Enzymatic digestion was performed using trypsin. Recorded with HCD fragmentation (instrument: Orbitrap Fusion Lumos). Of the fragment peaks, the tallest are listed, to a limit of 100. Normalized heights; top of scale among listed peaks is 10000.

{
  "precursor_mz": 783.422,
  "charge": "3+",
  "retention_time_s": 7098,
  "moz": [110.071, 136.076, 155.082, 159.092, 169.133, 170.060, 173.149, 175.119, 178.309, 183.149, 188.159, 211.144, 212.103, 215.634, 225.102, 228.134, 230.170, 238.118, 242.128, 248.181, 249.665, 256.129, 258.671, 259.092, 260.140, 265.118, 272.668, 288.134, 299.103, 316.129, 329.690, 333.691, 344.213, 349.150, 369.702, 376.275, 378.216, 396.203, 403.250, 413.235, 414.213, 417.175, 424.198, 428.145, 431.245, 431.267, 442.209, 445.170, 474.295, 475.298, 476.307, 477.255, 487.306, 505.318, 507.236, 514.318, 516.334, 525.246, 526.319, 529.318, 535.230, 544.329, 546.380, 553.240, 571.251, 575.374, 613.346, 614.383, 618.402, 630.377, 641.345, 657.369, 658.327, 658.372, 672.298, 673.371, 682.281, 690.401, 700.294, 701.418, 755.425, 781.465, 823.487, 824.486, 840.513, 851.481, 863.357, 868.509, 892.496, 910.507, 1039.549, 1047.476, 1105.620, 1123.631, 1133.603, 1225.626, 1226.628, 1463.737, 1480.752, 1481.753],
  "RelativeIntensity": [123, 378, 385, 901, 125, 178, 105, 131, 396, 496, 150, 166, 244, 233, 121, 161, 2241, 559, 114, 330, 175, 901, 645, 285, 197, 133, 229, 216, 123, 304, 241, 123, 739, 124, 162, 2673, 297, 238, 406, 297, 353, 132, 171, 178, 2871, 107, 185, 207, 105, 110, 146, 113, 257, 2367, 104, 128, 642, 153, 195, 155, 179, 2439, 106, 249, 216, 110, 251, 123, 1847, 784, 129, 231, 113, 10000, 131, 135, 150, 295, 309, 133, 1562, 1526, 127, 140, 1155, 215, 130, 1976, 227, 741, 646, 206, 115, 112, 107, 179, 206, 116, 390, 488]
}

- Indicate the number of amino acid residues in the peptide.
  Number of residues: 16.

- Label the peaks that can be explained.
  y1 +K[TMT6plex] at 376.28, y2 +E at 505.32, y3 +L at 618.40, y4 +Y at 781.47, y5 +E at 910.51, y6 +E at 1039.55, y7 +W at 1225.63, y10 +PGT at 1480.75, b1 +[TMT6plex]-N at 344.21, b2 +S at 431.25, b3 +I at 544.33, b4 +N at 658.37, b5 +P at 755.43, b6 +L at 868.51, b9 +PGT at 1123.63, y2-H2O at 487.31, y5-H2O at 892.50, y10-NH3 at 1463.74, b2-H2O at 413.24, b3-H2O at 526.32, b4-NH3 at 641.35, b6-NH3 at 851.48, b9-H2O at 1105.62, a2 at 403.25, a3 at 516.33, a4 at 630.38, a6 at 840.51, int(PG) at 155.08, int(PL-CO) at 183.15, int(PL) at 211.14, int(NP) at 212.10, int(IN) at 228.13, int(PGT-H2O) at 238.12, int(PGT) at 256.13, int(EE) at 259.09, int(TW-CO) at 260.14, int(TW) at 288.13, int(WE) at 316.13, int(TWE) at 417.18, int(PGTW) at 442.21, int(WEE) at 445.17, int(PGTWE) at 571.25, int(PGTWEE) at 700.29, imm. Y at 136.08, imm. W at 159.09, intact tag at 230.17, y7 13C at 1226.63, y10 13C at 1481.75

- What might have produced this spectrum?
  * [TMT6plex]-NSINPLPGTWEEYLEK[TMT6plex] (firm)